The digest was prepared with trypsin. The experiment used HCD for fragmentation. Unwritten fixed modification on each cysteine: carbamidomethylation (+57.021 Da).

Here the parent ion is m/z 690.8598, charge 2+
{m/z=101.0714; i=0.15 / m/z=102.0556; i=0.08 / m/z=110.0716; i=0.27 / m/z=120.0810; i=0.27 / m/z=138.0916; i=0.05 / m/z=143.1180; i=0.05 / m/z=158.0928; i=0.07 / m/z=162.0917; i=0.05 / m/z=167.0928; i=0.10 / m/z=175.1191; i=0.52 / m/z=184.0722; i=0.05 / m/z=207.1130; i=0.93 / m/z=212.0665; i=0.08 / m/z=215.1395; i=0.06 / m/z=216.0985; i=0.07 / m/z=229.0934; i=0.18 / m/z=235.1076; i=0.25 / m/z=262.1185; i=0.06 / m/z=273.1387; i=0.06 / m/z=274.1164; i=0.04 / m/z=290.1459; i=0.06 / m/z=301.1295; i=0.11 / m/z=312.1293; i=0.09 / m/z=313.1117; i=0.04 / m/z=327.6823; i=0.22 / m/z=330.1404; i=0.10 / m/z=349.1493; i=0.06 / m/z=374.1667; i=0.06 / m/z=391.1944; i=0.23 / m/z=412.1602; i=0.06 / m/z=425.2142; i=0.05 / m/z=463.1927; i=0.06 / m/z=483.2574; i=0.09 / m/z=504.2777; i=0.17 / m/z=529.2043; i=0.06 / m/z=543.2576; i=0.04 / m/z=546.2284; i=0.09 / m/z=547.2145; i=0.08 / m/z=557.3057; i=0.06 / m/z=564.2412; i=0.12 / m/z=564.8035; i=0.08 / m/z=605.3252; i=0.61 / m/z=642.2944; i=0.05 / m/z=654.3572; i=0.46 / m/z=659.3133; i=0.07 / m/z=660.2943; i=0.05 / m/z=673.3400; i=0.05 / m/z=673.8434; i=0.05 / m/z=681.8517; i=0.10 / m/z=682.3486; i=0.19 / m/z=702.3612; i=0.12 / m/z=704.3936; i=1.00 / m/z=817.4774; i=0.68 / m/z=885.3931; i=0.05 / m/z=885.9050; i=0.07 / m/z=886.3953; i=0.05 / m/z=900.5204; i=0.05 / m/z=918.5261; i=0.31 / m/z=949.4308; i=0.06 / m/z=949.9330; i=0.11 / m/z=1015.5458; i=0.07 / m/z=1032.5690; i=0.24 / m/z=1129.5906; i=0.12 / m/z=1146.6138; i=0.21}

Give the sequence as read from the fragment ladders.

At charge 2+, a precursor m/z of 690.8598 gives a neutral mass of 1379.705 Da.

y series, C-terminal end first, starting from the mass of water plus a proton (19.018):
y1 175.1191: +156.1013 = R
y2 290.1459: +115.0268 = D
y3 391.1944: +101.0485 = T
y4 504.2777: +113.0833 = L/I
y5 605.3252: +101.0475 = T
y6 704.3936: +99.0684 = V
y7 817.4774: +113.0838 = L/I
y8 918.5261: +101.0487 = T
y9 1032.5690: +114.0429 = N
y10 1146.6138: +114.0448 = N
How far from the last y ion to MH+? 234.10 = a mass that would fit A + Y, or F + S, or H + P

b ladder as read from the N-terminus, with a proton (1.007) as the base:
b2 235.1076: +234.1003 = a mass that would fit A + Y, or F + S, or H + P
b3 349.1493: +114.0417 = N
b4 463.1927: +114.0434 = N
b5 564.2412: +101.0485 = T

That gives (234.1003 Da)NNTLVTLTDR; these steps do not settle the rest. Mass does not tell L from I, so L stands for either.

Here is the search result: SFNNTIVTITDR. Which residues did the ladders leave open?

234.1003 = SF (calculated 234.100)
Whole peptide: calculated 1379.704 Da, measured 1379.705.

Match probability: 99%
Annotation:
704.3936  y6
207.1130  a2
817.4774  y7
605.3252  y5
175.1191  y1
918.5261  y8
120.0810  immonium F
235.1076  b2
1032.5690  y9
391.1944  y3
1146.6138  y10
682.3486  p-NH3++
229.0934  internal NN
504.2777  y4
564.2412  b5
1129.5906  y10-NH3
330.1404  internal NNT
681.8517  p-H2O++
312.1293  internal NNT-H2O
546.2284  b5-H2O
547.2145  b5-NH3
564.8035  y10-H2O++
659.3133  b6-H2O
1015.5458  y9-NH3
216.0985  internal NT
158.0928  y1-NH3
374.1667  y3-NH3
349.1493  b3
290.1459  y2
463.1927  b4
262.1185  internal FN
215.1395  internal TI
900.5204  y8-H2O
660.2943  b6-NH3